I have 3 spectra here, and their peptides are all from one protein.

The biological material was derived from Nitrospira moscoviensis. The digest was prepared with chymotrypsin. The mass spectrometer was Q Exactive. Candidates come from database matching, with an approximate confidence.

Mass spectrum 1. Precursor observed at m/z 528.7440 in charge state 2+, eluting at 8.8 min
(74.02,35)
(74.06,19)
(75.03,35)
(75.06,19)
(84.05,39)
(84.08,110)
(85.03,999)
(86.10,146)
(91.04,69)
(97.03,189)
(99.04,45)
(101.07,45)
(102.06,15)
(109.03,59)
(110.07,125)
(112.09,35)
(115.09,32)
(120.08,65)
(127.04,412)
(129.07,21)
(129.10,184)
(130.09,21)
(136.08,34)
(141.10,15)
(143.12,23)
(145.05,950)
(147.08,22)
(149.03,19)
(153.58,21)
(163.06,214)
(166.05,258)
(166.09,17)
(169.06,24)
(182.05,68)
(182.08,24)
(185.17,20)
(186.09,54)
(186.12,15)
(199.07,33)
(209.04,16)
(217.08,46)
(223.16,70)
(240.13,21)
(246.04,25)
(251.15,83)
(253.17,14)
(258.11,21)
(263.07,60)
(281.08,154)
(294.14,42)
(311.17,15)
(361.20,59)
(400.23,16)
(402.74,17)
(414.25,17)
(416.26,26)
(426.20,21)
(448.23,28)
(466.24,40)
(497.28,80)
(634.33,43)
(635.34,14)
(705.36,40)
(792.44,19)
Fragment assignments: 166.05 -> y1 +M[+15.9949]; 281.08 -> y2 +D; 251.15 -> b2 +HI; 466.24 -> b4 +QS; 634.33 -> b6 +PA; 705.36 -> b7 +A; 102.06 -> y1-CH4SO; 217.08 -> y2-CH4SO; 263.07 -> y2-H2O; 361.20 -> b3-H2O; 448.23 -> b4-H2O; 223.16 -> a2; 240.13 -> int(PAA); 258.11 -> int(AAD); 311.17 -> int(PAAA); 426.20 -> int(PAAAD); 84.05 -> immonium Q-NH3; 86.10 -> immonium L/I; 101.07 -> immonium Q; 110.07 -> immonium H
Shortlist:
* HIQSPAAADM[+15.9949] 99%

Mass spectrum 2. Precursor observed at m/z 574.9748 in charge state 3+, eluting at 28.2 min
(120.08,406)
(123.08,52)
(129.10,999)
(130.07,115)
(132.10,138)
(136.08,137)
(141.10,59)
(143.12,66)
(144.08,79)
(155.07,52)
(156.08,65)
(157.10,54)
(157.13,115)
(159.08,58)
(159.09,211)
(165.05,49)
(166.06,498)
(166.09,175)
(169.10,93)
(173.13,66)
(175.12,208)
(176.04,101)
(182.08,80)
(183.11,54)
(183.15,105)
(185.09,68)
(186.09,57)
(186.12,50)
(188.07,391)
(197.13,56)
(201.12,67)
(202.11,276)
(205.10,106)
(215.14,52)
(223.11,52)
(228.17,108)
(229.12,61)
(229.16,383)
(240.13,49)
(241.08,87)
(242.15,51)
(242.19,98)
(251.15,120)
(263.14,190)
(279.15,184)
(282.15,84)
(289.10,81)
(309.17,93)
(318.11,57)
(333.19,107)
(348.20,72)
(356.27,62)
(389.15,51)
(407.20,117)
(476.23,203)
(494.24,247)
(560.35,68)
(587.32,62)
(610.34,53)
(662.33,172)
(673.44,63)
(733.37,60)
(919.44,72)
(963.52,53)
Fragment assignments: 205.10 -> y1 +W; 333.19 -> y2 +K; 560.35 -> y4 +KV; 673.44 -> y5 +I; 166.06 -> b1 +[+27.9949]-H; 279.15 -> b2 +I; 407.20 -> b3 +Q; 494.24 -> b4 +S; 662.33 -> b6 +PA; 733.37 -> b7 +A; 919.44 -> b9 +AD; 476.23 -> b4-H2O; 251.15 -> a2; 240.13 -> int(PAA); 318.11 -> int(ADM); 356.27 -> int(KVK); 389.15 -> int(AADM); 159.09 -> immonium W
Shortlist:
* [+27.9949]-HIQSPAAADMIKVKW 90%

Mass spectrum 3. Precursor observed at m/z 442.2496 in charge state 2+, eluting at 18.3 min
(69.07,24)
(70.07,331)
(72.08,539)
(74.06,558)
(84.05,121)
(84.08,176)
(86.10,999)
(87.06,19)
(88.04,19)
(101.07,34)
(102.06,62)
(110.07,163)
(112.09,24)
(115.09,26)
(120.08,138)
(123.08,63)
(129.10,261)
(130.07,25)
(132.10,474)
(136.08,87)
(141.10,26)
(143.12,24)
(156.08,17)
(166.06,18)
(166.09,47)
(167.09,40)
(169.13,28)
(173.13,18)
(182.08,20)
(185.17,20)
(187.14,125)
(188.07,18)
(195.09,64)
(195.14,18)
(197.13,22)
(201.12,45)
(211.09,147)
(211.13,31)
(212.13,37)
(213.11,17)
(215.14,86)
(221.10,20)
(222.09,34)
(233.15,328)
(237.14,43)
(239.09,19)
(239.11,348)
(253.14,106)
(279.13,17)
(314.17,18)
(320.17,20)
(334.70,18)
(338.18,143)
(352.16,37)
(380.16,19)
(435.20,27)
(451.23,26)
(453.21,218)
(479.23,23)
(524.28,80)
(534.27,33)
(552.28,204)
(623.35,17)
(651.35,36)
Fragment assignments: 132.10 -> y1 +L; 233.15 -> y2 +T; 239.11 -> b2 +TH; 338.18 -> b3 +V; 453.21 -> b4 +D; 552.28 -> b5 +V; 651.35 -> b6 +V; 215.14 -> y2-H2O; 221.10 -> b2-H2O; 320.17 -> b3-H2O; 435.20 -> b4-H2O; 534.27 -> b5-H2O; 74.06 -> a1; 524.28 -> a5; 623.35 -> a6; 173.13 -> int(VT-CO); 201.12 -> int(VT); 237.14 -> int(HV); 314.17 -> int(VDV); 352.16 -> int(HVD); 451.23 -> int(HVDV); 72.08 -> immonium V; 86.10 -> immonium L/I; 88.04 -> immonium D; 110.07 -> immonium H
Shortlist:
* THVDVVTL 99%

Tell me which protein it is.
DUF481 domain-containing protein (NITMOv2_0200, A0A0K2G6T4).

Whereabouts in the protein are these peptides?
THVDVVTL (25-32), HIQSPAAADM (51-60), HIQSPAAADMIKVKW (51-65).

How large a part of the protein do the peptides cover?
6% of the sequence (23 out of 356 residues).